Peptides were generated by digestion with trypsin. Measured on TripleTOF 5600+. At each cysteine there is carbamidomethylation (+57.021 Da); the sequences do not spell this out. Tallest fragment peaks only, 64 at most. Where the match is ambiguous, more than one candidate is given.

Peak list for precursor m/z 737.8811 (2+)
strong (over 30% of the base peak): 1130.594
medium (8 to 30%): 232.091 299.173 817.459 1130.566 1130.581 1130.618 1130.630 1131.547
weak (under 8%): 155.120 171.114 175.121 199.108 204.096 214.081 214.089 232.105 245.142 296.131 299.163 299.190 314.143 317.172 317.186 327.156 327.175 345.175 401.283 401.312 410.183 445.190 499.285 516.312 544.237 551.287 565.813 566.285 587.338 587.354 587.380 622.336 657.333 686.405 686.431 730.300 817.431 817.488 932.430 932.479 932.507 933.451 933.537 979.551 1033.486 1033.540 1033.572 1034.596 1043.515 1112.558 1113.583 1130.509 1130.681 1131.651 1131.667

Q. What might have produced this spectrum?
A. SGSIPTDMVADILR [very high, 99%]

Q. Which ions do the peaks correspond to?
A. y1 = 175.121, a3 = 204.096, b3-H2O = 214.081, b3 = 232.091, b4 = 345.175, y3 = 401.283, y4-NH3 = 499.285, y4 = 516.312, internal PTDMV = 544.237, y5 = 587.354, y11 2+ = 622.336, y12-NH3 2+ = 657.333, y6 = 686.431, y7 = 817.459, y8 = 932.479, y9 = 1033.540, y10-H2O = 1112.558, y10 = 1130.581

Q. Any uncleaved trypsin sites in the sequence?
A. No.

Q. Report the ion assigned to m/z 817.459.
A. m/z: 817.459 | Ion: y7 | Description: the last 7 residues (MVADILR), charge 1+

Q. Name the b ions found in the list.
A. b3 and b4.